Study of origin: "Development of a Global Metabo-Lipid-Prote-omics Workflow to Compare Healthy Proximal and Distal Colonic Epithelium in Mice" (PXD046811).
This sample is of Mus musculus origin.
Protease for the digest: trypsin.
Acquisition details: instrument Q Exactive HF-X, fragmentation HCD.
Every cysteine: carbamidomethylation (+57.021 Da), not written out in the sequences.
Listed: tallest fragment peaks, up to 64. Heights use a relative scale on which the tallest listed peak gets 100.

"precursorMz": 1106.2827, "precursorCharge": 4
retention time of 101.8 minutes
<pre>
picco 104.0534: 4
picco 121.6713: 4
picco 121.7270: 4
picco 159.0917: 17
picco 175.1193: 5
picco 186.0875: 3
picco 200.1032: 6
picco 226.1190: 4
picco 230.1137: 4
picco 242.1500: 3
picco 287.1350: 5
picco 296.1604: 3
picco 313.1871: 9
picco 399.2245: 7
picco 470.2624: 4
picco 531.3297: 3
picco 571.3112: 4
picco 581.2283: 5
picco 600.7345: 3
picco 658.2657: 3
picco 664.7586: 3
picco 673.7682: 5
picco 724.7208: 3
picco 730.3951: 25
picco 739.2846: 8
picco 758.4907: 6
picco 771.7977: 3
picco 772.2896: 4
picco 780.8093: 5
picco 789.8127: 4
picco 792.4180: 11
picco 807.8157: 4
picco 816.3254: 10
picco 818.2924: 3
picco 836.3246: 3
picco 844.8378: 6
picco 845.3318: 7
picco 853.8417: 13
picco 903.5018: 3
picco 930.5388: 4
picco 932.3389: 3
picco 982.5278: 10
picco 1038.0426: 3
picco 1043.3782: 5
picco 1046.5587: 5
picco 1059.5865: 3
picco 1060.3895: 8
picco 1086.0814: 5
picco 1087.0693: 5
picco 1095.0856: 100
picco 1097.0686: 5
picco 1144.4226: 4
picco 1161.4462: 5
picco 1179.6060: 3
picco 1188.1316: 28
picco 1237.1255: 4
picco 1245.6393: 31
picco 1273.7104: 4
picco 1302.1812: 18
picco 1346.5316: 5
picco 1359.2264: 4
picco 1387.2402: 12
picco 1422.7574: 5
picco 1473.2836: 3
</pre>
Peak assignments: 104.0534 [imm(M)], 159.0917 [imm(W)], 175.1193 [y_1+], 186.0875 [internal GQ], 200.1032 [b_2+], 226.1190 [internal PQ], 230.1137 [internal QT], 242.1500 [internal AGL], 287.1350 [y_2-NH3+], 296.1604 [b_3-NH3+], 313.1871 [b_3+], 399.2245 [internal GLLD], 531.3297 [y_4+], 658.2657 [b_6+], 730.3951 [y_20+++], 758.4907 [y_6+], 792.4180 [y_21+++], 818.2924 [b_7+], 903.5018 [y_16++], 930.5388 [y_8+], 932.3389 [b_8+], 982.5278 [y_18++], 1038.0426 [y_19-NH3++], 1043.3782 [b_9-NH3+], 1046.5587 [y_19++], 1059.5865 [y_9+], 1060.3895 [b_9+], 1086.0814 [y_20-H2O++], 1095.0856 [y_20++], 1144.4226 [b_10-NH3+], 1161.4462 [b_10+], 1179.6060 [y_21-NH3++], 1188.1316 [y_21++], 1237.1255 [y_22-NH3++], 1245.6393 [y_22++], 1273.7104 [y_11+], 1302.1812 [y_23++], 1346.5316 [b_12+], 1387.2402 [y_25++], 1422.7574 [y_26++], 1473.2836 [y_27++]
Plausible peptides:
  QAIDDDCNQTGQMTAGLLDWPQGTFASQVTLEGDKVKVER, probability 99%
Mods: only the fixed ones; Chemical formula: C187H297N53O67S2; Mass error: +2.6 ppm; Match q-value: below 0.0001; Precursor neutral mass: 4421.102 Da; Order taken from the database: Q1-A2, G11-Q12, G16-L17, G23-T24, F25-V29, T30-L31, G33-D34, K35-V36, K37-E39